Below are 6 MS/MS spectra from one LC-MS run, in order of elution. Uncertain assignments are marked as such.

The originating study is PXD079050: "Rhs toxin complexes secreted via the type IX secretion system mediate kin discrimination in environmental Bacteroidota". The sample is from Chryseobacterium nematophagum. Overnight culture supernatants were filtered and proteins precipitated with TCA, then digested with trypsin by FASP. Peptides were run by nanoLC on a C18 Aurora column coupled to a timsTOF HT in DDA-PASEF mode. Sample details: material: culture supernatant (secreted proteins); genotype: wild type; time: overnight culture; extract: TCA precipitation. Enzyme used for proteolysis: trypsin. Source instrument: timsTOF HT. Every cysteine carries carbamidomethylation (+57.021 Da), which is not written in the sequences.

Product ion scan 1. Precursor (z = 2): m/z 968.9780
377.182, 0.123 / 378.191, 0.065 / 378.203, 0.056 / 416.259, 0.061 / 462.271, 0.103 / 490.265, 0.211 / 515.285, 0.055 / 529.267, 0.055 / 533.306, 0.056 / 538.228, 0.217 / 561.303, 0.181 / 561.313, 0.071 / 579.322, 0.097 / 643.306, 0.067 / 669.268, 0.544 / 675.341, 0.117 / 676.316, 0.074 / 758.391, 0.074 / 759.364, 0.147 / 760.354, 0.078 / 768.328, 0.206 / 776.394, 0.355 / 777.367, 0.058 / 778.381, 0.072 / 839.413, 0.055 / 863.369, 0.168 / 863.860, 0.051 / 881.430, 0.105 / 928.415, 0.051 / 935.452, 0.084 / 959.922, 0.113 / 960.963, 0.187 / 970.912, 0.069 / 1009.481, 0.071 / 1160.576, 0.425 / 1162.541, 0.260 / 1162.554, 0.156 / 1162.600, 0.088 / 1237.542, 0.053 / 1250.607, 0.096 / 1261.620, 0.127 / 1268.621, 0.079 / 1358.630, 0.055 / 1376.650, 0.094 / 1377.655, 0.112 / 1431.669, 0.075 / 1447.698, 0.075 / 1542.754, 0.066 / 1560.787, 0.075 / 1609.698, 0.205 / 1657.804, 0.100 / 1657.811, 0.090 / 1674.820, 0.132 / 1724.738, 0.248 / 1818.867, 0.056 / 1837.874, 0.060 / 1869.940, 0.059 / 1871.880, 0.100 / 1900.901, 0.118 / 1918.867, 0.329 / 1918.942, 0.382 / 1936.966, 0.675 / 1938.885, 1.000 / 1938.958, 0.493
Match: VYNIAN[Deamidated]TPQNNQYIQR, probability 99%
Matched peaks:
377.182, 0.123 <b3> / 378.191, 0.065 <?> / 378.203, 0.056 <?> / 416.259, 0.061 <y3> / 462.271, 0.103 <a4> / 490.265, 0.211 <b4> / 515.285, 0.055 <?> / 529.267, 0.055 <?> / 533.306, 0.056 <a5> / 538.228, 0.217 <?> / 561.303, 0.181 <b5> / 561.313, 0.071 <y4-18> / 579.322, 0.097 <y4> / 643.306, 0.067 <?> / 669.268, 0.544 <?> / 675.341, 0.117 <?> / 676.316, 0.074 <?> / 758.391, 0.074 <?> / 759.364, 0.147 <b7-18> / 760.354, 0.078 <b7-17> / 768.328, 0.206 <?> / 776.394, 0.355 <?> / 777.367, 0.058 <b7> / 778.381, 0.072 <?> / 839.413, 0.055 <?> / 863.369, 0.168 <?> / 863.860, 0.051 <?> / 881.430, 0.105 <?> / 928.415, 0.051 <?> / 935.452, 0.084 <y7> / 959.922, 0.113 <?> / 960.963, 0.187 <?> / 970.912, 0.069 <?> / 1009.481, 0.071 <?> / 1160.576, 0.425 <y9> / 1162.541, 0.260 <?> / 1162.554, 0.156 <?> / 1162.600, 0.088 <?> / 1237.542, 0.053 <?> / 1250.607, 0.096 <?> / 1261.620, 0.127 <y10> / 1268.621, 0.079 <?> / 1358.630, 0.055 <b12> / 1376.650, 0.094 <y11> / 1377.655, 0.112 <y11 iso1> / 1431.669, 0.075 <?> / 1447.698, 0.075 <y12> / 1542.754, 0.066 <y13-18> / 1560.787, 0.075 <y13> / 1609.698, 0.205 <?> / 1657.804, 0.100 <y14-17> / 1657.811, 0.090 <?> / 1674.820, 0.132 <y14> / 1724.738, 0.248 <?> / 1818.867, 0.056 <?> / 1837.874, 0.060 <y15> / 1869.940, 0.059 <?> / 1871.880, 0.100 <?> / 1900.901, 0.118 <?> / 1918.867, 0.329 <?> / 1918.942, 0.382 <?> / 1936.966, 0.675 <?> / 1938.885, 1.000 <?> / 1938.958, 0.493 <?>

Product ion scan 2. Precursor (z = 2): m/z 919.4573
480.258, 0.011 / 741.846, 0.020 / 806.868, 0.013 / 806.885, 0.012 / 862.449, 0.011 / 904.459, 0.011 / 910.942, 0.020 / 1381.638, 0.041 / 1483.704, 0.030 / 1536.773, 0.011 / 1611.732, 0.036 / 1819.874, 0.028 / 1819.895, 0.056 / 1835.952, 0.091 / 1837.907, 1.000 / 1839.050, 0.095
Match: LIETPSVKDEMN[Deamidated]GTFR, probability 75%; or none of these, probability 25%
Matched peaks:
480.258, 0.011 <y4> / 741.846, 0.020 <y13(2+)> / 806.868, 0.013 <?> / 806.885, 0.012 <?> / 862.449, 0.011 <?> / 904.459, 0.011 <?> / 910.942, 0.020 <p-17(2+)> / 1381.638, 0.041 <y12> / 1483.704, 0.030 <?> / 1536.773, 0.011 <?> / 1611.732, 0.036 <y14> / 1819.874, 0.028 <?> / 1819.895, 0.056 <?> / 1835.952, 0.091 <?> / 1837.907, 1.000 <p> / 1839.050, 0.095 <?>

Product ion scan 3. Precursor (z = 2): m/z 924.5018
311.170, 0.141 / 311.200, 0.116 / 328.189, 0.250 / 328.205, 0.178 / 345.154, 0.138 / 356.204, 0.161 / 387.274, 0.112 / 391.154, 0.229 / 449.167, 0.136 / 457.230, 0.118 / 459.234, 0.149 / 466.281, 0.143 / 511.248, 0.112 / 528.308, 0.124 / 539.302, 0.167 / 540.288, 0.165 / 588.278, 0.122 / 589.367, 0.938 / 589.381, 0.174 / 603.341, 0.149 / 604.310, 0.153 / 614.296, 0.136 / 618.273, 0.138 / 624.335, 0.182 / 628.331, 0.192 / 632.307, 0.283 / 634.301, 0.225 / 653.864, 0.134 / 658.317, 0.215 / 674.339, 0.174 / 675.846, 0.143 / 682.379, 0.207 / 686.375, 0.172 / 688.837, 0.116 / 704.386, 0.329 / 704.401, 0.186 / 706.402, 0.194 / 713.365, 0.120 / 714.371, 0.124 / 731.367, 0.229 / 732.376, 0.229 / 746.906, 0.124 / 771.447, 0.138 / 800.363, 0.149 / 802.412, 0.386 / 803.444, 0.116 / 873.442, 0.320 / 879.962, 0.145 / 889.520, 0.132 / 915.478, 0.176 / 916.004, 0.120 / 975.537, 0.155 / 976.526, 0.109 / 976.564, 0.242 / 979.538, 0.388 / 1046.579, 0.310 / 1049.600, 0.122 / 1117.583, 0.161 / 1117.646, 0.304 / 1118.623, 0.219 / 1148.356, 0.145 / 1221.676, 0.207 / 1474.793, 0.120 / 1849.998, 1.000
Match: GGAGLQ[Deamidated]FVAASIAN[Deamidated]SGLKGK, probability 90%
Matched peaks:
311.170, 0.141 <?> / 311.200, 0.116 <?> / 328.189, 0.250 <?> / 328.205, 0.178 <?> / 345.154, 0.138 <?> / 356.204, 0.161 <?> / 387.274, 0.112 <?> / 391.154, 0.229 <?> / 449.167, 0.136 <?> / 457.230, 0.118 <?> / 459.234, 0.149 <?> / 466.281, 0.143 <?> / 511.248, 0.112 <?> / 528.308, 0.124 <?> / 539.302, 0.167 <?> / 540.288, 0.165 <?> / 588.278, 0.122 <?> / 589.367, 0.938 <y6> / 589.381, 0.174 <?> / 603.341, 0.149 <?> / 604.310, 0.153 <a7> / 614.296, 0.136 <b7-18> / 618.273, 0.138 <?> / 624.335, 0.182 <?> / 628.331, 0.192 <?> / 632.307, 0.283 <b7> / 634.301, 0.225 <?> / 653.864, 0.134 <?> / 658.317, 0.215 <?> / 674.339, 0.174 <?> / 675.846, 0.143 <?> / 682.379, 0.207 <y14(2+)> / 686.375, 0.172 <y7-18> / 688.837, 0.116 <?> / 704.386, 0.329 <?> / 704.401, 0.186 <y7> / 706.402, 0.194 <?> / 713.365, 0.120 <b8-18> / 714.371, 0.124 <?> / 731.367, 0.229 <b8> / 732.376, 0.229 <?> / 746.906, 0.124 <y15(2+)> / 771.447, 0.138 <?> / 800.363, 0.149 <?> / 802.412, 0.386 <b9> / 803.444, 0.116 <y16(2+)> / 873.442, 0.320 <b10> / 879.962, 0.145 <?> / 889.520, 0.132 <?> / 915.478, 0.176 <p-18(2+)> / 916.004, 0.120 <?> / 975.537, 0.155 <y10> / 976.526, 0.109 <?> / 976.564, 0.242 <?> / 979.538, 0.388 <?> / 1046.579, 0.310 <y11> / 1049.600, 0.122 <?> / 1117.583, 0.161 <?> / 1117.646, 0.304 <?> / 1118.623, 0.219 <?> / 1148.356, 0.145 <?> / 1221.676, 0.207 <?> / 1474.793, 0.120 <y15-18> / 1849.998, 1.000 <?>

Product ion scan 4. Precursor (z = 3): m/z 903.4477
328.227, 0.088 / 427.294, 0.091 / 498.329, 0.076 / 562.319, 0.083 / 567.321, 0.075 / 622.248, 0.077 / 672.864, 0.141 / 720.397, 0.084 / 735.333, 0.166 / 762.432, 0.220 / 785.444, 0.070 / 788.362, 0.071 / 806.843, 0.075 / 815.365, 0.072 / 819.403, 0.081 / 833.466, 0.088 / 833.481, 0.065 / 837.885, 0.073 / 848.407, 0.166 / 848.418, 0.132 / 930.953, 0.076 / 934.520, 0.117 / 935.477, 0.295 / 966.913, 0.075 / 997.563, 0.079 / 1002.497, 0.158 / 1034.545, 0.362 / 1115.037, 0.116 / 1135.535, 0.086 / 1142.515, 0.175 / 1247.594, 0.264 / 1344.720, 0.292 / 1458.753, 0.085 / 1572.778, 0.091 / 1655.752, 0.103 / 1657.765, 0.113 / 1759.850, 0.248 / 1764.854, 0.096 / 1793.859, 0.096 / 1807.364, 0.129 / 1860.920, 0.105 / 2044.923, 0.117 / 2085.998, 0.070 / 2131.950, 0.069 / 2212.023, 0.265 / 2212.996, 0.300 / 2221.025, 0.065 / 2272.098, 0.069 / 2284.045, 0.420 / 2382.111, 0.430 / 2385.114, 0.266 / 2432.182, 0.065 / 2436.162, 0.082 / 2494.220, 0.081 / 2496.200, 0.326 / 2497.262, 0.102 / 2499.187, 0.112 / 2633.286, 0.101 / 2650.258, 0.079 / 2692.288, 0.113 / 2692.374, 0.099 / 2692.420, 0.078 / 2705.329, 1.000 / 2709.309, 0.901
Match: YSQNELLTWN[Deamidated]NPNVVSQNVTTASK, probability 70%; or YSQNELLTWNN[Deamidated]PNVVSQNVTTASK, probability 20%
Localization is not certain.
Matched peaks for the leading candidate:
328.227, 0.088 <internal-LLT> / 427.294, 0.091 <?> / 498.329, 0.076 <?> / 562.319, 0.083 <?> / 567.321, 0.075 <y11(2+)> / 622.248, 0.077 <b5> / 672.864, 0.141 <y13(2+)> / 720.397, 0.084 <y7> / 735.333, 0.166 <b6> / 762.432, 0.220 <?> / 785.444, 0.070 <?> / 788.362, 0.071 <?> / 806.843, 0.075 <?> / 815.365, 0.072 <?> / 819.403, 0.081 <?> / 833.466, 0.088 <?> / 833.481, 0.065 <?> / 837.885, 0.073 <?> / 848.407, 0.166 <?> / 848.418, 0.132 <b7> / 930.953, 0.076 <y17(2+)> / 934.520, 0.117 <?> / 935.477, 0.295 <y9> / 966.913, 0.075 <?> / 997.563, 0.079 <?> / 1002.497, 0.158 <?> / 1034.545, 0.362 <y10> / 1115.037, 0.116 <?> / 1135.535, 0.086 <b9> / 1142.515, 0.175 <?> / 1247.594, 0.264 <?> / 1344.720, 0.292 <y13> / 1458.753, 0.085 <y14> / 1572.778, 0.091 <?> / 1655.752, 0.103 <?> / 1657.765, 0.113 <b14-17> / 1759.850, 0.248 <y16> / 1764.854, 0.096 <?> / 1793.859, 0.096 <?> / 1807.364, 0.129 <?> / 1860.920, 0.105 <y17> / 2044.923, 0.117 <?> / 2085.998, 0.070 <?> / 2131.950, 0.069 <?> / 2212.023, 0.265 <?> / 2212.996, 0.300 <?> / 2221.025, 0.065 <?> / 2272.098, 0.069 <?> / 2284.045, 0.420 <?> / 2382.111, 0.430 <?> / 2385.114, 0.266 <?> / 2432.182, 0.065 <?> / 2436.162, 0.082 <?> / 2494.220, 0.081 <?> / 2496.200, 0.326 <?> / 2497.262, 0.102 <?> / 2499.187, 0.112 <?> / 2633.286, 0.101 <?> / 2650.258, 0.079 <?> / 2692.288, 0.113 <?> / 2692.374, 0.099 <?> / 2692.420, 0.078 <?> / 2705.329, 1.000 <?> / 2709.309, 0.901 <?>

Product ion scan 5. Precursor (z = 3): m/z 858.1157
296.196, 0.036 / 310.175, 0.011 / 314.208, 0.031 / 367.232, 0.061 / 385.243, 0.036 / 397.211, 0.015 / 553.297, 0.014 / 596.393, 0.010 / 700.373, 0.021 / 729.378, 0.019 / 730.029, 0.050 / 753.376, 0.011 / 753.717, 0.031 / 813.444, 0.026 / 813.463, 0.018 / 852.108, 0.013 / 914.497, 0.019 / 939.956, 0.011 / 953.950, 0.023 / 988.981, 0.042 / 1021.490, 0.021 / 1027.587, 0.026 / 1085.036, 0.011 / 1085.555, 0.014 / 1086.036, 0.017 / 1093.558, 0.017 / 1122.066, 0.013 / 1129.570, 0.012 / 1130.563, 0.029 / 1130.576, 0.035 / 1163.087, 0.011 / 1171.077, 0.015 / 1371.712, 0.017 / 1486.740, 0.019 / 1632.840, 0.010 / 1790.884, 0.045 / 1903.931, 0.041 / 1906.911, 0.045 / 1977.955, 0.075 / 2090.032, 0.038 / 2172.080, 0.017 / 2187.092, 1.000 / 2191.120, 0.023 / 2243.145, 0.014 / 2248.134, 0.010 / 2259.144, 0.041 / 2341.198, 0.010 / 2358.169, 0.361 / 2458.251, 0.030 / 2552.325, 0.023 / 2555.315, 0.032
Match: LVTAPLAN[Deamidated]GTFNTQDLTLFKDYK selected as M+1, probability 75%; or LVTAPLANGTFN[Deamidated]TQDLTLFKDYK selected as M+1, probability 10%
Matched peaks for the leading candidate:
296.196, 0.036 <b3-18> / 310.175, 0.011 <y2> / 314.208, 0.031 <b3> / 367.232, 0.061 <b4-18> / 385.243, 0.036 <b4> / 397.211, 0.015 <?> / 553.297, 0.014 <y4> / 596.393, 0.010 <?> / 700.373, 0.021 <y5> / 729.378, 0.019 <?> / 730.029, 0.050 <?> / 753.376, 0.011 <y20(3+)> / 753.717, 0.031 <y20(3+) iso1> / 813.444, 0.026 <y6> / 813.463, 0.018 <?> / 852.108, 0.013 <p-17(3+)> / 914.497, 0.019 <y7> / 939.956, 0.011 <?> / 953.950, 0.023 <?> / 988.981, 0.042 <y17(2+)> / 1021.490, 0.021 <?> / 1027.587, 0.026 <y8> / 1085.036, 0.011 <y19-18(2+)> / 1085.555, 0.014 <?> / 1086.036, 0.017 <?> / 1093.558, 0.017 <?> / 1122.066, 0.013 <?> / 1129.570, 0.012 <y20(2+)> / 1130.563, 0.029 <?> / 1130.576, 0.035 <?> / 1163.087, 0.011 <?> / 1171.077, 0.015 <y21-18(2+)> / 1371.712, 0.017 <y11> / 1486.740, 0.019 <?> / 1632.840, 0.010 <y13> / 1790.884, 0.045 <y15> / 1903.931, 0.041 <?> / 1906.911, 0.045 <?> / 1977.955, 0.075 <?> / 2090.032, 0.038 <y18> / 2172.080, 0.017 <?> / 2187.092, 1.000 <y19> / 2191.120, 0.023 <?> / 2243.145, 0.014 <?> / 2248.134, 0.010 <?> / 2259.144, 0.041 <?> / 2341.198, 0.010 <y21-18> / 2358.169, 0.361 <?> / 2458.251, 0.030 <y22> / 2552.325, 0.023 <?> / 2555.315, 0.032 <?>

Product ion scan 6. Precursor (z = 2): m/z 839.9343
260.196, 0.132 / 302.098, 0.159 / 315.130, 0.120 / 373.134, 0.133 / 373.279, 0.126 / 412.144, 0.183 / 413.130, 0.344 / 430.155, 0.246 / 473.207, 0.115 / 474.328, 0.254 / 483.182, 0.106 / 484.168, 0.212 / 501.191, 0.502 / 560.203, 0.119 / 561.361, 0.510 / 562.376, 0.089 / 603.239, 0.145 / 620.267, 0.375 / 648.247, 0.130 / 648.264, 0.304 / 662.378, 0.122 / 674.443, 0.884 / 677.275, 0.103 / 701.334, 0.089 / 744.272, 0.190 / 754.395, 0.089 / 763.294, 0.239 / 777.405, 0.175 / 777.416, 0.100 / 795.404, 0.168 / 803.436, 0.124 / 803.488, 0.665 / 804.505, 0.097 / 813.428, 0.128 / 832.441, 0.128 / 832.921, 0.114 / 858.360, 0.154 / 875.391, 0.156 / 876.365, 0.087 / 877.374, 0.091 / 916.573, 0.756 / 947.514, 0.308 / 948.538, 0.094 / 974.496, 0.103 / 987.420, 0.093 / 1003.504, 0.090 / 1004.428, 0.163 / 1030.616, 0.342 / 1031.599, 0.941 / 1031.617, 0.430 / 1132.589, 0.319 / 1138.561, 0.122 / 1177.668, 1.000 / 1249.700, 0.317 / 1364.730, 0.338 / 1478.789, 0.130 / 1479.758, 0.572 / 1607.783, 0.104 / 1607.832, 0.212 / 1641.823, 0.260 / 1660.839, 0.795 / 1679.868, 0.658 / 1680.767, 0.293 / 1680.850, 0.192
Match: AQDDAFN[Deamidated]LELSTLIK, probability 99%
Matched peaks:
260.196, 0.132 <y2> / 302.098, 0.159 <internal-DDA> / 315.130, 0.120 <b3> / 373.134, 0.133 <?> / 373.279, 0.126 <y3> / 412.144, 0.183 <b4-18> / 413.130, 0.344 <b4-17> / 430.155, 0.246 <b4> / 473.207, 0.115 <?> / 474.328, 0.254 <y4> / 483.182, 0.106 <b5-18> / 484.168, 0.212 <b5-17> / 501.191, 0.502 <b5> / 560.203, 0.119 <?> / 561.361, 0.510 <y5> / 562.376, 0.089 <?> / 603.239, 0.145 <?> / 620.267, 0.375 <a6> / 648.247, 0.130 <?> / 648.264, 0.304 <b6> / 662.378, 0.122 <?> / 674.443, 0.884 <y6> / 677.275, 0.103 <?> / 701.334, 0.089 <?> / 744.272, 0.190 <?> / 754.395, 0.089 <?> / 763.294, 0.239 <b7> / 777.405, 0.175 <?> / 777.416, 0.100 <?> / 795.404, 0.168 <y14-18(2+)> / 803.436, 0.124 <?> / 803.488, 0.665 <y7> / 804.505, 0.097 <?> / 813.428, 0.128 <?> / 832.441, 0.128 <?> / 832.921, 0.114 <?> / 858.360, 0.154 <b8-18> / 875.391, 0.156 <?> / 876.365, 0.087 <b8> / 877.374, 0.091 <b8 iso1> / 916.573, 0.756 <y8> / 947.514, 0.308 <?> / 948.538, 0.094 <?> / 974.496, 0.103 <?> / 987.420, 0.093 <b9-18> / 1003.504, 0.090 <?> / 1004.428, 0.163 <?> / 1030.616, 0.342 <?> / 1031.599, 0.941 <y9> / 1031.617, 0.430 <?> / 1132.589, 0.319 <?> / 1138.561, 0.122 <?> / 1177.668, 1.000 <?> / 1249.700, 0.317 <y11> / 1364.730, 0.338 <y12> / 1478.789, 0.130 <?> / 1479.758, 0.572 <y13> / 1607.783, 0.104 <?> / 1607.832, 0.212 <y14> / 1641.823, 0.260 <?> / 1660.839, 0.795 <?> / 1679.868, 0.658 <?> / 1680.767, 0.293 <?> / 1680.850, 0.192 <?>